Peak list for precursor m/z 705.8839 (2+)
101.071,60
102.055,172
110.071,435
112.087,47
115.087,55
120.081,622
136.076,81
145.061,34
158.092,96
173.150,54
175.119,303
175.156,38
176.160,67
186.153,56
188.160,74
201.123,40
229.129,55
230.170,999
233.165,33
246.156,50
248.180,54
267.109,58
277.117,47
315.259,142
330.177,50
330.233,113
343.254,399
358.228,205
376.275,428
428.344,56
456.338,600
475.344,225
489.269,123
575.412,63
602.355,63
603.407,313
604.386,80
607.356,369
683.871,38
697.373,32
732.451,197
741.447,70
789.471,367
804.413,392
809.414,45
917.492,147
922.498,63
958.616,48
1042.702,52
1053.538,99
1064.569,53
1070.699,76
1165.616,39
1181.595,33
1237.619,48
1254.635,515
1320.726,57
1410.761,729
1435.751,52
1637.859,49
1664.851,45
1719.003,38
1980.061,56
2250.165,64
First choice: (+229.16)-QMLSDLFTAR (99%)
Formula: C59[13C]4H104N15[15N]O18S
Precursor error: -0.5 ppm
Share of listed intensity explained: 47%
Backbone bonds with an ion: 8 of 9
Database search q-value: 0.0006
Protein: Protein DOP1B (DOP1B, Q9Y3R5)
Position in protein: 694-703
Neutral mass: 1409.753 Da
Order not fixed by the main ion series: S4-D5
Peak assignments: {"Q immonium": 101.071, "R-NH3 immonium": 112.087, "F immonium": 120.081, "y1-NH3": 158.092, "y1": 175.119, "y2-NH3": 229.129, "tag ion": 230.170, "y2": 246.156, "y3-NH3": 330.177, "a1": 330.233, "b1": 358.228, "b2": 489.269, "b3": 602.355, "y5": 607.356, "p-NH3 2+": 697.373, "b5": 804.413, "y7": 809.414, "b6": 917.492, "y8": 922.498, "y9": 1053.538, "b7": 1064.569, "b8": 1165.616, "p": 1410.761}

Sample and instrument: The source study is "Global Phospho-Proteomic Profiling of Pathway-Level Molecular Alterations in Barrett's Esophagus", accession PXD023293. Organism(s): Homo sapiens. The sample: material: esophageal biopsy; multiplexed: Barrett's esophagus, paired adjacent normal and non-Barrett's control biopsies. Proteins were digested with trypsin. The instrument in this experiment was Q Exactive HF-X. Fragment m/z values are singly charged equivalents where a charge could be assigned, and as recorded otherwise.